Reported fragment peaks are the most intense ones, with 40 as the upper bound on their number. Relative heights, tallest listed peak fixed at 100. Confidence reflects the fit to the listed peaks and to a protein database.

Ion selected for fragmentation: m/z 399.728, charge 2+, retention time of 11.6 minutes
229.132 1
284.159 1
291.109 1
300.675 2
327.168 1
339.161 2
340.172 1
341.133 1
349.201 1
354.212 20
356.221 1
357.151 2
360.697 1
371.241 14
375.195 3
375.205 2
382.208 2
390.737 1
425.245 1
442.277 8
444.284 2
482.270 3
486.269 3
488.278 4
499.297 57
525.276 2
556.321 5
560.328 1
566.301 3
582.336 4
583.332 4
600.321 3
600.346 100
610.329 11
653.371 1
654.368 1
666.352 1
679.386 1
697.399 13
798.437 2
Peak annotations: 371.241 is y3 +PVR; 442.277 is y4 +A; 499.297 is y5 +G; 600.346 is y6 +T; 300.675 is y6 2+; 697.399 is y7 +P; 349.201 is y7 2+; 525.276 is b6; 354.212 is y3-NH3; 425.245 is y4-NH3; 482.270 is y5-NH3; 582.336 is y6-H2O; 679.386 is y7-H2O; 339.161 is b4-H2O; 327.168 is internal PTGA
Best match: TPTGAPVR
Conf.: secure
PTMs: none; Calculated monoisotopic mass: 797.4396 Da; Backbone bonds with an ion: 6 of 7; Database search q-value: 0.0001; Protein match: 2-dehydro-3-deoxyphosphooctonate aldolase (kdsA, B8H5A9); Protein's organism: Caulobacter vibrioides

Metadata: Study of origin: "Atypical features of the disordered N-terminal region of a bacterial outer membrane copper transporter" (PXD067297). The sample originates from Caulobacter vibrioides NA1000. Experimental condition: strain: NA1000; medium: PYE. Enzyme: trypsin. Instrument of acquisition: timsTOF Pro.